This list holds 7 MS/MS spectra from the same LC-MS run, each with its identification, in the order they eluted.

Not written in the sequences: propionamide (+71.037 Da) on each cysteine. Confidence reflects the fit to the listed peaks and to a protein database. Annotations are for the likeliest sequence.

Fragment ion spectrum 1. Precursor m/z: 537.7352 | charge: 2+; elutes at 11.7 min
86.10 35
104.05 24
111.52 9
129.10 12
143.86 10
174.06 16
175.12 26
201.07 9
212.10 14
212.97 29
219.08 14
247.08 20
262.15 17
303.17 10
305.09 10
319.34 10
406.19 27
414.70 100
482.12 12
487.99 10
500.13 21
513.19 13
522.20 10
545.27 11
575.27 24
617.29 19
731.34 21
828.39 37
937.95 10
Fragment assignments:
- imm M, 104.05
- y1, 175.12
- int. PN, 212.10
- a2, 219.08
- b2, 247.08
- y2, 303.17
- y7-17(2+), 406.19
- y7(2+), 414.70
- y5, 617.29
- y6, 731.34
- y7, 828.39
Plausible peptides:
  MDPNDQAQR - 99%
PTMs: none
Precursor mass error: -0.1 ppm
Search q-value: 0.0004

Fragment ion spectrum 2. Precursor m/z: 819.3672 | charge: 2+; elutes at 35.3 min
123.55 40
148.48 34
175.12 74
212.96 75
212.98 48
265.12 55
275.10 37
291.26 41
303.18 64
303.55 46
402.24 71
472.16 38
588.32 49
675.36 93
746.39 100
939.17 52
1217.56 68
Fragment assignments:
- y1, 175.12
- a2, 265.12
- b2-18, 275.10
- y2, 303.18
- y3, 402.24
- y4, 588.32
- y5, 675.36
- y6, 746.39
- y10, 1217.56
Plausible peptides:
  EYQNDNQASWVQR - 99%
PTMs: none
Precursor mass error: -1.9 ppm
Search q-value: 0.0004

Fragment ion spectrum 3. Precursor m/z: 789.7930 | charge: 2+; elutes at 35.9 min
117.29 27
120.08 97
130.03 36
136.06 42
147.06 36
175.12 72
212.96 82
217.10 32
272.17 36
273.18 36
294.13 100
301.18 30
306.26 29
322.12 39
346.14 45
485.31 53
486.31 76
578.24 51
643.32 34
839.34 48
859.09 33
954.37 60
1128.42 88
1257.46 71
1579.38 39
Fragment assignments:
- imm F, 120.08
- y1, 175.12
- a2, 294.13
- b2, 322.12
- y4, 578.24
- y6, 839.34
- y7, 954.37
- y8, 1128.42
- y9, 1257.46
Plausible peptides:
  FCECDNFNCDR - 99%
PTMs: only the fixed ones
Precursor mass error: +1.1 ppm
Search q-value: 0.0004

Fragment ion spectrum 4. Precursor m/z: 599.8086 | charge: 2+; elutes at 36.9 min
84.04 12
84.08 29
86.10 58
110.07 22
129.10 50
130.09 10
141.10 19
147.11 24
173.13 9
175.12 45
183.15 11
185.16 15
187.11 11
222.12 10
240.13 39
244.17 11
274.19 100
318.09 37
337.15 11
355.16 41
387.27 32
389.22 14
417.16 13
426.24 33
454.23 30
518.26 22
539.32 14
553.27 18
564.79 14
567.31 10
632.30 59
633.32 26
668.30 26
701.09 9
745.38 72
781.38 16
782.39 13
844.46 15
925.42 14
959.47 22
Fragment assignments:
- a1, 84.04
- imm K-17, 84.08
- imm L/I, 86.10
- y1, 175.12
- b2-18, 222.12
- b2, 240.13
- y2, 274.19
- b3-18, 337.15
- b3, 355.16
- y3, 389.22
- a4, 426.24
- b4, 454.23
- y4, 518.26
- a5, 539.32
- b5, 567.31
- y5, 632.30
- y6, 745.38
- y7, 844.46
- b8, 925.42
- y8, 959.47
Plausible peptides:
  [Gln->pyro-Glu]-QKDVLNEDVR - 99%
PTMs: cyclisation to pyroglutamate on the N-terminus
Precursor mass error: +3.1 ppm
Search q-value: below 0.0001

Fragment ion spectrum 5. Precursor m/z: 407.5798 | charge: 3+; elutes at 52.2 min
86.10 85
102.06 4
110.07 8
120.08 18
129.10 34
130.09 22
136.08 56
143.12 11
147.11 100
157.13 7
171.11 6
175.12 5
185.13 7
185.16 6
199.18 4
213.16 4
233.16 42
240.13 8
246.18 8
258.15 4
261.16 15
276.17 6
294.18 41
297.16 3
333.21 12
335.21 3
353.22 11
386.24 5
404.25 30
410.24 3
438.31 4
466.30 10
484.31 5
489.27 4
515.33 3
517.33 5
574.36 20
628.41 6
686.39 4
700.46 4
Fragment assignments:
- imm L/I, 86.10
- a1, 102.06
- y1-18, 129.10
- y1-17, 130.09
- imm Y, 136.08
- int. GL-28, 143.12
- y1, 147.11
- int. LA-28, 157.13
- int. GL, 171.11
- int. LA, 185.13
- b2-18, 240.13
- y2, 246.18
- b2, 258.15
- y3, 333.21
- b3-18, 353.22
- y4-18, 386.24
- y4, 404.25
- b4-18, 466.30
- b4, 484.31
- y5, 517.33
- y6, 574.36
- b6-18, 686.39
Plausible peptides:
  EKLLYGLASVK - 99%
PTMs: none
Precursor mass error: -0.0 ppm
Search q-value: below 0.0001

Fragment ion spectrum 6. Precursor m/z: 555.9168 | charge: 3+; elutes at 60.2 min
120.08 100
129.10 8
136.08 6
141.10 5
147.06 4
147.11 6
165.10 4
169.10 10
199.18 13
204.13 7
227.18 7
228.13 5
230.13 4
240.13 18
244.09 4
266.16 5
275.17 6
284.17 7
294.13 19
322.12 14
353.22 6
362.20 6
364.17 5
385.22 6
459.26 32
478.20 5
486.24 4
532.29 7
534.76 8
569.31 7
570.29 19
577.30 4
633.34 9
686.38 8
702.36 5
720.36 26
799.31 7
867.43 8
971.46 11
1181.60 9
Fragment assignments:
- imm F, 120.08
- y1-18, 129.10
- y1, 147.11
- int. NE, 244.09
- y2-18, 266.16
- y2, 284.17
- a2, 294.13
- b2, 322.12
- y3, 385.22
- int. FSNE, 478.20
- y4, 532.29
- y5, 633.34
- y6-18, 702.36
- y6, 720.36
- b6, 799.31
- y7, 867.43
Plausible peptides:
  FCFSNEFSTFTHK - 99%
PTMs: only the fixed ones
Precursor mass error: -0.5 ppm
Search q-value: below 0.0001

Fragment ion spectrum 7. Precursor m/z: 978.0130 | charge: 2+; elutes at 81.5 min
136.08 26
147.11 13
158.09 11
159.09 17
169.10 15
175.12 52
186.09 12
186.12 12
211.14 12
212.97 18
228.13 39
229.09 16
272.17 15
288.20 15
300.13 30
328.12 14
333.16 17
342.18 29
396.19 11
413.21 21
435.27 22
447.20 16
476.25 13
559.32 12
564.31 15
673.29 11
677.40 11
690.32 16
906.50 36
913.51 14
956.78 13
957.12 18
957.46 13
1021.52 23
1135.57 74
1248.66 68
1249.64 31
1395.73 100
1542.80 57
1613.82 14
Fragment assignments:
- y1-17, 158.09
- y1, 175.12
- int. NA, 186.09
- b2, 228.13
- int. NN, 229.09
- y2, 288.20
- int. NNA, 300.13
- int. NAF, 333.16
- b3, 342.18
- b4-17, 396.19
- b4, 413.21
- y3, 435.27
- int. NNAF, 447.20
- y4, 564.31
- y5, 677.40
- b6-17, 690.32
- y7, 906.50
- y8, 1021.52
- y9, 1135.57
- y10, 1248.66
- y11, 1395.73
- y12, 1542.80
- y13, 1613.82
Plausible peptides:
  INNAFFLNDQTLEFLR - 90%
PTMs: none
Precursor mass error: +8.5 ppm
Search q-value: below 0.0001

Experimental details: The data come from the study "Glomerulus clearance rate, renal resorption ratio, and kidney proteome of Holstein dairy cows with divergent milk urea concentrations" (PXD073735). Sample source (organism): Bos taurus. The protease here was trypsin. Measurements were performed with Q Exactive HF as the instrument.